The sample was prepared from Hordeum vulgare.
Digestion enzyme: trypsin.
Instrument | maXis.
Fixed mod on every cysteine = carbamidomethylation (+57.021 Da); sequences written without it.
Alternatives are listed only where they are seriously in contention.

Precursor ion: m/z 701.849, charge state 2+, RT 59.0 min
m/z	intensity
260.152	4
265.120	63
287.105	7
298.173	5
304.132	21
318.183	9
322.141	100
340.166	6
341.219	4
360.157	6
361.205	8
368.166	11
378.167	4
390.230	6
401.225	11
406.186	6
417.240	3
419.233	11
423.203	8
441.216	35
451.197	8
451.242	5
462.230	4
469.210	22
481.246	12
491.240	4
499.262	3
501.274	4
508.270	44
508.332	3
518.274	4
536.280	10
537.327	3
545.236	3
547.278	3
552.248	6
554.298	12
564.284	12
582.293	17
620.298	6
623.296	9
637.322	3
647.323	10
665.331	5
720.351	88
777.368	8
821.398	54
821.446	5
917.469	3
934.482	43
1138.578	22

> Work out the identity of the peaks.
y3 = 508.270; y4 = 623.296; y5 = 720.351; y6 = 821.398; y7 = 934.482; y9 = 1138.578; b2 = 265.120; b3 = 322.141; b4 = 469.210; b5 = 582.293; y3-NH3 = 491.240; b3-H2O = 304.132; b4-H2O = 451.197; b5-H2O = 564.284; b6-H2O = 665.331; a4 = 441.216; a5 = 554.298; internal GFL = 318.183; internal PDF = 360.157; internal GFLT = 419.233; internal YGFL = 481.246

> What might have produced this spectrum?
TYGFLTPDFWR - 99%

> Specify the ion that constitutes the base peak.
The annotation at m/z 322.141 is b3, which stands for the first 3 residues (TYG), charge 1+.

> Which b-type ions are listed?
b2, b3, b4 and b5.

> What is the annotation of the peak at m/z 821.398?
The ion at m/z 821.398 is y6, corresponding to the last 6 residues (TPDFWR), charge 1+.